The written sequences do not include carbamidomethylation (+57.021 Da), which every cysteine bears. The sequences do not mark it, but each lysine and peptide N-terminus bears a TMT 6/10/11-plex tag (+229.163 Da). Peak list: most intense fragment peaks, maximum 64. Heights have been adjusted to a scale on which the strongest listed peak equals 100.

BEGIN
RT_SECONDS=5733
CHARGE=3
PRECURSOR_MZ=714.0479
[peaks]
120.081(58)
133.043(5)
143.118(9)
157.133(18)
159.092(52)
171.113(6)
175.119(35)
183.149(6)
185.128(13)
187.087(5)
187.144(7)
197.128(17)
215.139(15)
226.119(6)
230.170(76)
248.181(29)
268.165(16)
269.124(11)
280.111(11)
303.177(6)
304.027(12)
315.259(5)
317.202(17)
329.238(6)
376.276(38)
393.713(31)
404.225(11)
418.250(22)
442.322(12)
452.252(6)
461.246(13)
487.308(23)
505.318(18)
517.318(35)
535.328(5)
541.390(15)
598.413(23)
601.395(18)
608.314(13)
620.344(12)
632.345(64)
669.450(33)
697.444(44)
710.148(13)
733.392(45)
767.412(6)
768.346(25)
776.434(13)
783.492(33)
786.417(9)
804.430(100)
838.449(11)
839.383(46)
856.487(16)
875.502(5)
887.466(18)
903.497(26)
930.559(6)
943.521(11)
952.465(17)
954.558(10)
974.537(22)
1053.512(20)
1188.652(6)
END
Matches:
1. STVN[Deamidated]TAVALTLACFGTQR [near certain, 99%]
Modifications: deamidation on N4
Calculated monoisotopic mass: 2139.1197 Da
Error: +1.0 ppm
Explained intensity: 57%
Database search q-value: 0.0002
Taxon: Mus musculus
Observed mass: 2139.122 Da
Residues whose order the peaks leave open: none
Ion assignments:
120.08 immonium F
133.04 immonium C(cam)
143.12 int(AV-28)
157.13 int(AL-28)
171.11 int(AV)
175.12 y(1)
185.13 int(AL)
187.14 int(LT-28)
197.13 int(LT-18)
215.14 int(LT)
230.17 tag ion
303.18 y(2)
317.20 b(1)
404.23 y(3)
418.25 b(2)
461.25 y(4)
517.32 b(3)
608.31 y(5)
632.35 b(4)
733.39 b(5)
768.35 y(6)
776.43 a(6)
786.42 b(6)-18
804.43 b(6)
839.38 y(7)
875.50 a(7)
903.50 b(7)
952.47 y(8)
974.54 b(8)
1053.51 y(9)

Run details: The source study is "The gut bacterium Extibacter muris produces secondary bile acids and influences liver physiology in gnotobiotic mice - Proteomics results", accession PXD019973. Organism: Mus musculus. Experimental condition: material: liver. Enzyme used for proteolysis: trypsin. Instrument: Q Exactive HF.